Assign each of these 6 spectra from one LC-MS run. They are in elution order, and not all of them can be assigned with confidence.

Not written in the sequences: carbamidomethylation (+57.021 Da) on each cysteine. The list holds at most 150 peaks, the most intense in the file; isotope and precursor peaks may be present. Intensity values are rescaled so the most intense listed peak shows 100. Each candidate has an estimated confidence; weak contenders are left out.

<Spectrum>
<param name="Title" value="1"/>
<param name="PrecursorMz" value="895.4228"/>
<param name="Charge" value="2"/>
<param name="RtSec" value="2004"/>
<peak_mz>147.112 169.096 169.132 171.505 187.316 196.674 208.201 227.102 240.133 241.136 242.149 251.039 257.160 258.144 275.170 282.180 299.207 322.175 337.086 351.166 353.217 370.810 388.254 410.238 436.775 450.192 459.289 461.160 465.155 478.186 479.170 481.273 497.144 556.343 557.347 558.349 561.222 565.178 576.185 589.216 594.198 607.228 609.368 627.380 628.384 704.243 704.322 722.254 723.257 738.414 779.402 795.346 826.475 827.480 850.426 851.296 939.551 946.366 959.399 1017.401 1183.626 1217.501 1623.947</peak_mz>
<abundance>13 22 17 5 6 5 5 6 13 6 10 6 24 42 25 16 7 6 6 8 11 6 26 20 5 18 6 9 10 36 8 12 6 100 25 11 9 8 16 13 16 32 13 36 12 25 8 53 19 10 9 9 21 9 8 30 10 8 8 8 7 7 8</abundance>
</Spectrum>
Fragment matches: y1 = 147.112, y2 = 275.170, y3 = 388.254, y4 = 459.289, y5 = 556.343, y6 = 627.380, y8 = 826.475, y9 = 939.551, y11 = 1183.626, b5 = 478.186, b6 = 607.228, b7 = 722.254, b8 = 851.296, y2-H2O = 257.160, y2-NH3 = 258.144, y7-NH3 = 738.414, b6-H2O = 589.216, b7-H2O = 704.243, b9-H2O = 946.366, b10-H2O = 1017.401, a5 = 450.192, AP internal = 169.096, APA internal = 240.133, LQ internal = 242.149, PAL internal = 282.180, APAL internal = 353.217, PALQ internal = 410.238, E[Cation:Al]PVE internal = 479.170, y5 13C = 557.347, y5 13C2 = 558.349, y6 13C = 628.384, b7 13C = 723.257, y8 13C = 827.480
Potential peptides:
* AGEPVEDELAQAPALQK and an aluminium ion in place of three protons (+23.958 Da), position not fixed by the fragments, 90%
Organism: Flavobacterium johnsoniae

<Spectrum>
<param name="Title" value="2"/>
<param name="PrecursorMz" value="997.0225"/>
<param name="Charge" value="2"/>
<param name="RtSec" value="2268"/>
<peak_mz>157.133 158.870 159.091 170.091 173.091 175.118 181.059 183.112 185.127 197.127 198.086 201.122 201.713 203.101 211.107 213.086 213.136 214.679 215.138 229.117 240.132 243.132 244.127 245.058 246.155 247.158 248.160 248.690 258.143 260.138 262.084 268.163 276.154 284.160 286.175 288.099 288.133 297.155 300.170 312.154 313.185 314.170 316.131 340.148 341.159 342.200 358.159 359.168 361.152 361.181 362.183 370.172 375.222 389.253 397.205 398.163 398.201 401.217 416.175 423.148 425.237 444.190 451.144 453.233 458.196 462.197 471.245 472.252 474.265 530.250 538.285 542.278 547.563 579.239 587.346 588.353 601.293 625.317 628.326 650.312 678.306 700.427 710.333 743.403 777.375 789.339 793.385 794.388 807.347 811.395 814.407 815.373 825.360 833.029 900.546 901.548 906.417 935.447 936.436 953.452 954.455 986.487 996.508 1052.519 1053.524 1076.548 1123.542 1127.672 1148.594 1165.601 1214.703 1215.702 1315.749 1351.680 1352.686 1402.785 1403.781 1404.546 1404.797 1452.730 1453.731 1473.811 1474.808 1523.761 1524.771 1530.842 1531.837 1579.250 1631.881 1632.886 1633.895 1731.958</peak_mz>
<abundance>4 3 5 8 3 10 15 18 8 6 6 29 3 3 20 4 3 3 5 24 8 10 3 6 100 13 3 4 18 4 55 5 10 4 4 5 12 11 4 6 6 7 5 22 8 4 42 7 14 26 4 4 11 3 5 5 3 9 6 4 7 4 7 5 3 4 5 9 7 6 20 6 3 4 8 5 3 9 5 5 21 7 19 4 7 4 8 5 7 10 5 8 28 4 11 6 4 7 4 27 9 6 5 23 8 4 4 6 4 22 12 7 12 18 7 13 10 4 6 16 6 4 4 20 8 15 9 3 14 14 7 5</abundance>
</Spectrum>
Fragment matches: y1 = 175.118, y2 = 246.155, y3 = 361.181, y4 = 474.265, y5 = 587.346, y6 = 700.427, y8 = 900.546, y10 = 1127.672, y11 = 1214.703, y12 = 1315.749, y13 = 1402.785, y14 = 1473.811, y15 = 1530.842, b2 = 262.084, b3 = 361.152, b4 = 462.197, b2-CH4SO = 198.086, b2-NH3 = 245.058, b3-CH4SO = 297.155, b4-CH4SO = 398.201, b4-H2O = 444.190, VTG-H2O internal = 240.132, VTG internal = 258.143, LID internal = 342.200, y2 13C = 247.158, y2 13C2 = 248.160, y3 13C = 362.183, y5 13C = 588.353, y8 13C = 901.548, y11 13C = 1215.702, y13 13C = 1403.781, y14 13C = 1474.808, y15 13C = 1531.837
Potential peptides:
* NM[Oxidation]VTGASTSQVSIILIDAR as its M+1 isotope, 99%
Calculated mass: 1991.0357 Da
Bonds covered: 15 of 18
Organism: Flavobacterium johnsoniae

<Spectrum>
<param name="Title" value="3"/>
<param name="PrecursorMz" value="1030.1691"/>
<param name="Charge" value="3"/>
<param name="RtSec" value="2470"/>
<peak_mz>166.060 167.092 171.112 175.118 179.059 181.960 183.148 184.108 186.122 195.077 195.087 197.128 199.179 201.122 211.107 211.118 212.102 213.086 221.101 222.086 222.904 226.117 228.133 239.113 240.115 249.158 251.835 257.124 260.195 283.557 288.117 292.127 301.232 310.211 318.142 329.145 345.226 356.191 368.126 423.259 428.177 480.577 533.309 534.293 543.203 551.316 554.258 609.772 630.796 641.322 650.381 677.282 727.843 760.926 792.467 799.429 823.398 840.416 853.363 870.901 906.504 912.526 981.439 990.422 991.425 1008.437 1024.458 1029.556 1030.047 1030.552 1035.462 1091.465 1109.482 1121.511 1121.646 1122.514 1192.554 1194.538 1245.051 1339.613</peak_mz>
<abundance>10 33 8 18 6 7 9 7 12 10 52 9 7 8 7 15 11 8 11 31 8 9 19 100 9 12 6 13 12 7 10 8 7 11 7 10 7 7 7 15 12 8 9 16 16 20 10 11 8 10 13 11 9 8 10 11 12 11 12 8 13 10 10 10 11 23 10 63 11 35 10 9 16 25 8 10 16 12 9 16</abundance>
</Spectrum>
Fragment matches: y2 = 260.195, y3 = 423.259, y4 = 551.316, y5 = 650.381, y7 = 792.467, y8 = 906.504, b2 = 239.113, b11 = 1109.482, b16(2+) = 870.901, b19(2+) = 1035.462, y4-H2O = 533.309, y4-NH3 = 534.293, b2-H2O = 221.101, b11-H2O = 1091.465, a2 = 211.118, NAA internal = 257.124, NAAV internal = 356.191, PNTD internal = 428.177, PNTDD internal = 543.203, b2 13C = 240.115
Potential peptides:
* THPNTDDIGASHIAFYVN[Deamidated]DINAAVQYLK, 45%
* THPNTDDIGASHIAFYVNDINAAVQYLK as its M+1 isotope, 40%
Organism: Flavobacterium johnsoniae

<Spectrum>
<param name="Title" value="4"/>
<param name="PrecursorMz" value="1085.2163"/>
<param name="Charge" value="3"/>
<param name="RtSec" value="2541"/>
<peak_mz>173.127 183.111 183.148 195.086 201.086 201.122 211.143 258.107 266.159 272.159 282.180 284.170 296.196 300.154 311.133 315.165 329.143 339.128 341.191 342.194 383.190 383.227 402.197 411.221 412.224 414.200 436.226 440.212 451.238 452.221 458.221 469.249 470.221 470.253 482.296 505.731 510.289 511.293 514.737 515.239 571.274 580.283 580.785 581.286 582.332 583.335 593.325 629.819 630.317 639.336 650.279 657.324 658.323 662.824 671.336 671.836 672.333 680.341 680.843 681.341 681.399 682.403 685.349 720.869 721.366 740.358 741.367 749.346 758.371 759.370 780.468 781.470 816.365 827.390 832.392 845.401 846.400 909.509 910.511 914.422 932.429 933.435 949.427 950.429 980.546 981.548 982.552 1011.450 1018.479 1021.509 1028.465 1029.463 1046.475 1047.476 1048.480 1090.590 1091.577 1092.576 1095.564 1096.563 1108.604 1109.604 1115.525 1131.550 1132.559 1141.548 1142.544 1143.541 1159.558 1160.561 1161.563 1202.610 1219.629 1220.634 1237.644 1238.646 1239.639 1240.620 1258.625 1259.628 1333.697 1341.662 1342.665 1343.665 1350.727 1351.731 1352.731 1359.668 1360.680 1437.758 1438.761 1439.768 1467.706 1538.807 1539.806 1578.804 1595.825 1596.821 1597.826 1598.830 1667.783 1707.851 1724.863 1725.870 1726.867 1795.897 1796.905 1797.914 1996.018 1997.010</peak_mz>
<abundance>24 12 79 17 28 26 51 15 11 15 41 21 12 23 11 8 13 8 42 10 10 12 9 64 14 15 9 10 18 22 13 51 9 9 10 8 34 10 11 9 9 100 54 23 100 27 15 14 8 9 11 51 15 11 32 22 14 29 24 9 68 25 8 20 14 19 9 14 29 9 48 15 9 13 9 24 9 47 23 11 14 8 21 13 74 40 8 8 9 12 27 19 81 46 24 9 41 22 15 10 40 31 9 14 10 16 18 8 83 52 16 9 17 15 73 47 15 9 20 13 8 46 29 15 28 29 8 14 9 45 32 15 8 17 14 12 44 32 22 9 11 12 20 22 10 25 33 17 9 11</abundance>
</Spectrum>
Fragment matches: y2 = 284.170, y3 = 341.191, y4 = 469.249, y5 = 582.332, y6 = 681.399, y7 = 780.468, y8 = 909.509, y9 = 980.546, y10 = 1108.604, y11 = 1237.644, y12 = 1350.727, y13 = 1437.758, y14 = 1538.807, y15 = 1595.825, y16 = 1724.863, y17 = 1795.897, y19 = 1996.018, y30(2+) = 1578.804, b2 = 211.143, b3 = 282.180, b4 = 411.221, b5 = 510.289, b6 = 657.324, b7 = 758.371, b8 = 845.401, b9 = 932.429, b10 = 1046.475, b11 = 1159.558, b12 = 1258.625, b13 = 1359.668, y2-H2O = 266.159, y4-H2O = 451.238, y4-NH3 = 452.221, y10-H2O = 1090.590, y10-NH3 = 1091.577, y11-H2O = 1219.629, y12-NH3 = 1333.697, y16-NH3 = 1707.851, b6-CH4SO = 593.325, b7-H2O = 740.358, b8-H2O = 827.390, b9-H2O = 914.422, b10-H2O = 1028.465, b11-CH4SO = 1095.564, b11-H2O = 1141.548, b12-H2O = 1240.620, b13-H2O = 1341.662, a2 = 183.148, a4 = 383.227, a5 = 482.296, a10 = 1018.479, VT-CO internal = 173.127, VT-H2O internal = 183.111, GH internal = 195.086, AE internal = 201.086, VT internal = 201.122, EQ internal = 258.107, TVA internal = 272.159, AEV internal = 300.154, EQA-H2O internal = 311.133, SNL internal = 315.165, EQA internal = 329.143, SSNL internal = 402.197, LQGH internal = 436.226, SLEQ internal = 458.221, y3 13C = 342.194, b4 13C = 412.224, y4 13C = 470.253, b5 13C = 511.293, y5 13C = 583.335, b6 13C = 658.323, y6 13C = 682.403, b7-H2O 13C = 741.367, b7 13C = 759.370, y7 13C = 781.470, b8 13C = 846.400, y8 13C = 910.511, b9 13C = 933.435, y9 13C = 981.548, y9 13C2 = 982.552, b10-H2O 13C = 1029.463, b10 13C = 1047.476, b10 13C2 = 1048.480, y10-NH3 13C = 1092.576, b11-CH4SO 13C = 1096.563, y10 13C = 1109.604, b11-H2O 13C = 1142.544, b11-H2O 13C2 = 1143.541, b11 13C = 1160.561, b11 13C2 = 1161.563, y11-H2O 13C = 1220.634, y11 13C = 1238.646, b12 13C = 1259.628, b13-H2O 13C = 1342.665, b13-H2O 13C2 = 1343.665, y12 13C = 1351.731, y12 13C2 = 1352.731, b13 13C = 1360.680, y13 13C = 1438.761, y13 13C2 = 1439.768, y14 13C = 1539.806, y15 13C = 1596.821, y15 13C2 = 1597.826, y15 13C3 = 1598.830, y16 13C = 1725.870, y16 13C2 = 1726.867, y17 13C = 1796.905, y17 13C2 = 1797.914, y19 13C = 1997.010
Potential peptides:
* PIAEVM[Oxidation]TSSNLVTVAEGTSLEQAEVVLQGHK, 99%
Calculated mass: 3252.6548 Da
Bonds covered: 29 of 30
Organism: Flavobacterium johnsoniae

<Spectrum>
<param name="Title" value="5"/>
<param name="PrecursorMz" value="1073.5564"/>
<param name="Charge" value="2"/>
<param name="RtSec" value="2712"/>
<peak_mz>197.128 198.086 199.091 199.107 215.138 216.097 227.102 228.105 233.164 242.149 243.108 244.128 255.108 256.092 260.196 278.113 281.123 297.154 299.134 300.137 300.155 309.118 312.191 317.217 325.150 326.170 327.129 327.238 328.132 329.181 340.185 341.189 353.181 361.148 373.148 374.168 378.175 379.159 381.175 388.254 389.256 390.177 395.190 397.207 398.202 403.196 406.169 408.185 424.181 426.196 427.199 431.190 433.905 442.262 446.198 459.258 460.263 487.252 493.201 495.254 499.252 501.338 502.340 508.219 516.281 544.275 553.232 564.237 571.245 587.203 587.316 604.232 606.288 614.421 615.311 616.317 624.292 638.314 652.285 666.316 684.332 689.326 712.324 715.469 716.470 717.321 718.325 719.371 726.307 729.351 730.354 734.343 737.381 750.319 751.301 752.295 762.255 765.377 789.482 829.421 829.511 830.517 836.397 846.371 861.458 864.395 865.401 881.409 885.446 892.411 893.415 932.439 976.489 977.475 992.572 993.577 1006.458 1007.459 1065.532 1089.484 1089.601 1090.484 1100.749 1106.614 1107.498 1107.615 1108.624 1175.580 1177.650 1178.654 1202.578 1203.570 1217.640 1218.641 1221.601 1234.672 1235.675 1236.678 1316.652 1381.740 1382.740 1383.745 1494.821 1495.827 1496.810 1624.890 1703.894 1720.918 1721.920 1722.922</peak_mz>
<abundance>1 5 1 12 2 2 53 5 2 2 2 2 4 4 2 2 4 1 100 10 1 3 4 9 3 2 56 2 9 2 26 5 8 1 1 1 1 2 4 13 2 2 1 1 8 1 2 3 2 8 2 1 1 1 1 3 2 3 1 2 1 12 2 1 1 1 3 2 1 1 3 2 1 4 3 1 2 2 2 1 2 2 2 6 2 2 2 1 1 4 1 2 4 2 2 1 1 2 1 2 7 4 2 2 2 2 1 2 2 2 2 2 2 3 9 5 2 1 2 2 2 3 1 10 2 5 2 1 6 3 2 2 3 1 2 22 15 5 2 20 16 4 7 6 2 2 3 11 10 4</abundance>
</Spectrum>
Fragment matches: y2 = 260.196, y3 = 317.217, y4 = 388.254, y5 = 501.338, y6 = 614.421, y7 = 715.469, y8 = 829.511, y9 = 992.572, y10 = 1106.614, y11 = 1177.650, y12 = 1234.672, y13 = 1381.740, y14 = 1494.821, y16 = 1720.918, b3 = 256.092, b4 = 327.129, b5 = 426.196, b7 = 652.285, b8 = 765.377, y12-NH3 = 1217.640, y16-NH3 = 1703.894, b4-H2O = 309.118, b5-H2O = 408.185, a4 = 299.134, a5 = 398.202, a7 = 624.292, a8 = 737.381, LAG internal = 242.149, GAN internal = 243.108, D[Dehydrated]GAV internal = 325.150, VPE internal = 326.170, NTL internal = 329.181, PEI internal = 340.185, YNT-H2O internal = 361.148, YNT internal = 379.159, FGAN internal = 390.177, AVPE internal = 397.207, GANY internal = 406.169, NTLL internal = 442.262, PEIF internal = 487.252, NYNT internal = 493.201, PEIFG internal = 544.275, PEIFGA internal = 615.311, a4 13C = 300.137, b4 13C = 328.132, PEI internal 13C = 341.189, y4 13C = 389.256, b5 13C = 427.199, y5 13C = 502.340, PEIFGA internal 13C = 616.317, y7 13C = 716.470, y8 13C = 830.517, y9 13C = 993.577, y10 13C = 1107.615, y10 13C2 = 1108.624, y11 13C = 1178.654, y12-NH3 13C = 1218.641, y12 13C = 1235.675, y12 13C2 = 1236.678, y13 13C = 1382.740, y13 13C2 = 1383.745, y14 13C = 1495.827, y16 13C = 1721.920, y16 13C2 = 1722.922
Potential peptides:
* TD[Dehydrated]GAVPEIFGANYNTLLAGIK, 55%
* T[Dehydrated]DGAVPEIFGANYNTLLAGIK, 35%
Organism: Flavobacterium johnsoniae

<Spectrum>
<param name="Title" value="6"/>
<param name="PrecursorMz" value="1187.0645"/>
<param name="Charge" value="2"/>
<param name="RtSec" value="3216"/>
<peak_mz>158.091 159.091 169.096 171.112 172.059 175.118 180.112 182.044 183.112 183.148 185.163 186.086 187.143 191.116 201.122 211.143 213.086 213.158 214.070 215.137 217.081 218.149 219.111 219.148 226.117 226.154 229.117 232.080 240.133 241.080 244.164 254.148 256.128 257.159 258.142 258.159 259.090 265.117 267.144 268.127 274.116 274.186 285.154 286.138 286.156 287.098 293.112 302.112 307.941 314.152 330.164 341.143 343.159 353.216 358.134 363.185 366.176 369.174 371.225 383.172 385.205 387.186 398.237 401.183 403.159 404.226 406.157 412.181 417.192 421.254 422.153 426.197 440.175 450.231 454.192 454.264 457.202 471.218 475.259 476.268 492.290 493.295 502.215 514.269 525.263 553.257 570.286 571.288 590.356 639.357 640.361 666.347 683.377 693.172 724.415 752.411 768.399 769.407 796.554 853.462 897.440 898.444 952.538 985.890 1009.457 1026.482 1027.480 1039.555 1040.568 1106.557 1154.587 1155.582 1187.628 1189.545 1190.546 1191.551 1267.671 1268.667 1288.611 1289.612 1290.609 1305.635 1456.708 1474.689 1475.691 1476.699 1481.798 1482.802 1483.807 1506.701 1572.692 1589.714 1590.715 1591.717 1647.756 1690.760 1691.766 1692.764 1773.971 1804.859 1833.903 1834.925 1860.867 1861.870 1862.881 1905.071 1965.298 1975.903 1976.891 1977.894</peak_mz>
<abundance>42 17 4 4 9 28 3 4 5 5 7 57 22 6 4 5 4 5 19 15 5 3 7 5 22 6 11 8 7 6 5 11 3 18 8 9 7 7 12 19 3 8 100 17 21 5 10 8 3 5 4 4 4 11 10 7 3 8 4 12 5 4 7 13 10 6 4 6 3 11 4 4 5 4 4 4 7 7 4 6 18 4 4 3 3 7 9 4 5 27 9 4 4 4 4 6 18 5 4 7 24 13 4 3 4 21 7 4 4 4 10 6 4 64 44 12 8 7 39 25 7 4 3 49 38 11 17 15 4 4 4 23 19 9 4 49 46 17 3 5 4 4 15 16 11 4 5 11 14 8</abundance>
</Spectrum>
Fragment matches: y1 = 175.118, y2 = 274.186, y3 = 421.254, y4 = 492.290, y5 = 639.357, y6 = 768.399, y7 = 897.440, y8 = 1026.482, y9 = 1189.545, y10 = 1288.611, y11 = 1474.689, y12 = 1589.714, y13 = 1690.760, y15 = 1860.867, y16 = 1975.903, b2 = 186.086, b3 = 285.154, b4 = 398.237, b6 = 570.286, y3-NH3 = 404.226, y4-NH3 = 475.259, y8-NH3 = 1009.457, y12-NH3 = 1572.692, b3-H2O = 267.144, b3-NH3 = 268.127, b6-NH3 = 553.257, b7-NH3 = 666.347, a2 = 158.091, a3 = 257.159, AV internal = 171.112, VI-CO internal = 185.163, IT-CO internal = 187.143, FA-CO internal = 191.116, IN[Deamidated]-CO internal = 201.122, VI internal = 213.158, IT internal = 215.137, TD internal = 217.081, FA internal = 219.111, IN[Deamidated] internal = 229.117, EE-H2O internal = 241.080, EE internal = 259.090, YE-CO internal = 265.117, DW-CO internal = 274.116, IN[Deamidated]G internal = 286.138, YE internal = 293.112, DW internal = 302.112, ITD internal = 330.164, FAF internal = 366.176, VIN[Deamidated]G internal = 385.205, N[Deamidated]GIT internal = 387.186, TDW internal = 403.159, EEF internal = 406.157, YEE internal = 422.153, imm(W) = 159.091, b3 13C = 286.156, y4 13C = 493.295, b6 13C = 571.288, y5 13C = 640.361, y6 13C = 769.407, y7 13C = 898.444, y8 13C = 1027.480, y9 13C = 1190.546, y9 13C2 = 1191.551, y10 13C = 1289.612, y10 13C2 = 1290.609, y11 13C = 1475.691, y11 13C2 = 1476.699, y12 13C = 1590.715, y12 13C2 = 1591.717, y13 13C = 1691.766, y13 13C2 = 1692.764, y15 13C = 1861.870, y15 13C2 = 1862.881, y16 13C = 1976.891, y16 13C2 = 1977.894
Potential peptides:
* NAVIN[Deamidated]GITDWVYEEEFAFVR, 99%
Calculated mass: 2372.1325 Da
Bonds covered: 18 of 19
Organism: Flavobacterium johnsoniae

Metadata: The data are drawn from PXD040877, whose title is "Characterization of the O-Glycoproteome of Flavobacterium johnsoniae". The material is from Flavobacterium johnsoniae UW101. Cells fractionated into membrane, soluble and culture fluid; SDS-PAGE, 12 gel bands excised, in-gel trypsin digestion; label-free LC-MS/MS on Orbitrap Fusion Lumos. Sample details: strain: UW101; material: soluble fraction; extract: SDS-PAGE gel bands, trypsin digest. The protease used was trypsin. The spectra were recorded on Orbitrap Fusion Lumos.